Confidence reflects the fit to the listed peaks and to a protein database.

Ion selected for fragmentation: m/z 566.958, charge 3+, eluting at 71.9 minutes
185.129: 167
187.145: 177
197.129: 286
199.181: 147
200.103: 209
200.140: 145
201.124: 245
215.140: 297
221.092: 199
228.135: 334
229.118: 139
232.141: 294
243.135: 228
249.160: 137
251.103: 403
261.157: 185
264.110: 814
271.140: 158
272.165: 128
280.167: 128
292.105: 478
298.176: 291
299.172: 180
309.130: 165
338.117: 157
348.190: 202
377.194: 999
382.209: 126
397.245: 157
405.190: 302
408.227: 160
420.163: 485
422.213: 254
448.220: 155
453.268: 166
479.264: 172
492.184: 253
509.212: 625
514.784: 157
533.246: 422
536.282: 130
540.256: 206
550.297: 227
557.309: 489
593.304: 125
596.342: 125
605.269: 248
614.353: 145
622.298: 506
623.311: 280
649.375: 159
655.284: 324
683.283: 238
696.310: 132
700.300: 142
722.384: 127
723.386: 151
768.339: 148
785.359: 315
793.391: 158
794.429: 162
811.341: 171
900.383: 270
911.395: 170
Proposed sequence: LELINPPEEAFVDGR
Estimated probability: 90%
Calculated mass: 1697.8625 Da
Intensity explained: 7%
Bonds covered: 4 of 14
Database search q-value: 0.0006
Measured neutral mass: 1697.852 Da
Order taken from the database: L1-E2, L3-E8, E9-A10, F11-D13, G14-R15
Identified fragments:
185.129: 167 (?)
187.145: 177 (?)
197.129: 286 (?)
199.181: 147 (?)
200.103: 209 (?)
200.140: 145 (?)
201.124: 245 (?)
215.140: 297 (a2)
221.092: 199 (?)
228.135: 334 (?)
229.118: 139 (?)
232.141: 294 (y2)
243.135: 228 (b2)
249.160: 137 (?)
251.103: 403 (?)
261.157: 185 (?)
264.110: 814 (?)
271.140: 158 (?)
272.165: 128 (?)
280.167: 128 (?)
292.105: 478 (?)
298.176: 291 (?)
299.172: 180 (?)
309.130: 165 (?)
338.117: 157 (?)
348.190: 202 (?)
377.194: 999 (?)
382.209: 126 (?)
397.245: 157 (?)
405.190: 302 (?)
408.227: 160 (?)
420.163: 485 (?)
422.213: 254 (?)
448.220: 155 (?)
453.268: 166 (?)
479.264: 172 (?)
492.184: 253 (?)
509.212: 625 (?)
514.784: 157 (?)
533.246: 422 (?)
536.282: 130 (?)
540.256: 206 (?)
550.297: 227 (?)
557.309: 489 (?)
593.304: 125 (y5)
596.342: 125 (?)
605.269: 248 (?)
614.353: 145 (?)
622.298: 506 (?)
623.311: 280 (?)
649.375: 159 (?)
655.284: 324 (?)
683.283: 238 (?)
696.310: 132 (?)
700.300: 142 (?)
722.384: 127 (?)
723.386: 151 (?)
768.339: 148 (?)
785.359: 315 (?)
793.391: 158 (y7)
794.429: 162 (?)
811.341: 171 (?)
900.383: 270 (?)
911.395: 170 (?)

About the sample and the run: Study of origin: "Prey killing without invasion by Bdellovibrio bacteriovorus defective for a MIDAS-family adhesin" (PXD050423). The sample: organism: Escherichia coli prey with Bdellovibrio bacteriovorus predator; strain: B. bacteriovorus HD100 Δbd0875 on E. coli S17-1; material: empty bdelloplasts enriched by Percoll gradient; genotype: predator deletion of bd0875 (MIDAS adhesin). The proteins had been digested by trypsin. Fragmentation: HCD; instrument: Q Exactive.